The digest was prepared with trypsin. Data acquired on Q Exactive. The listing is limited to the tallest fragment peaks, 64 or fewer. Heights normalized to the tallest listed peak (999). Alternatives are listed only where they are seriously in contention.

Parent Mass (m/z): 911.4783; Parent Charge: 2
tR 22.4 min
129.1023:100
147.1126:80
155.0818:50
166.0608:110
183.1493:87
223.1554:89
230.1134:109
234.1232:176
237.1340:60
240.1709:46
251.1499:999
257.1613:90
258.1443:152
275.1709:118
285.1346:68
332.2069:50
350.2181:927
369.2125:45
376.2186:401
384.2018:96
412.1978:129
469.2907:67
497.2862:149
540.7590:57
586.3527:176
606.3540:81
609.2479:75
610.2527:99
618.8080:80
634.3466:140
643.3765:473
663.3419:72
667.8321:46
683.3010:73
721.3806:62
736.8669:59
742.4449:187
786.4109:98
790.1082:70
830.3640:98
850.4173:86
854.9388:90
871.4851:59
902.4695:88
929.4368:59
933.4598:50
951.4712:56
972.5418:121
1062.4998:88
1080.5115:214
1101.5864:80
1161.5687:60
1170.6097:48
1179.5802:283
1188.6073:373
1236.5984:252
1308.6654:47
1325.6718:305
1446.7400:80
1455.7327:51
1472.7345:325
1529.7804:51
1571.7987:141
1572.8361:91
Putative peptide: LHVFHSETEVGPITQK - 99%
Chemical formula: C82H128N22O25
Precursor mass error: -0.0 ppm
Precursor neutral mass: 1820.942 Da
Stretches of unproven order: P12-I13
Identified fragments: 129.1023 = y1-H2O, 147.1126 = y1, 155.0818 = int. GP, 223.1554 = a2, 230.1134 = int. TQ, 237.1340 = int. HV, 251.1499 = b2, 257.1613 = y2-H2O, 258.1443 = y2-NH3, 275.1709 = y2, 285.1346 = int. FH, 332.2069 = b3-H2O, 350.2181 = b3, 369.2125 = int. GPIT, 376.2186 = y3, 384.2018 = int. HVF, 469.2907 = a4, 497.2862 = b4, 540.7590 = b9++, 586.3527 = y5, 606.3540 = a5, 618.8080 = b11++, 634.3466 = b5, 643.3765 = y6, 663.3419 = y12++, 721.3806 = b6, 736.8669 = y13++, 742.4449 = y7, 786.4109 = y14++, 850.4173 = b7, 854.9388 = y15++, 871.4851 = y8, 902.4695 = precursor-H2O++, 933.4598 = b8-H2O, 951.4712 = b8, 972.5418 = y9, 1062.4998 = b9-H2O, 1080.5115 = b9, 1101.5864 = y10, 1161.5687 = b10-H2O, 1170.6097 = y11-H2O, 1179.5802 = b10, 1188.6073 = y11, 1236.5984 = b11, 1325.6718 = y12, 1446.7400 = b13, 1472.7345 = y13, 1529.7804 = b14-H2O, 1571.7987 = y14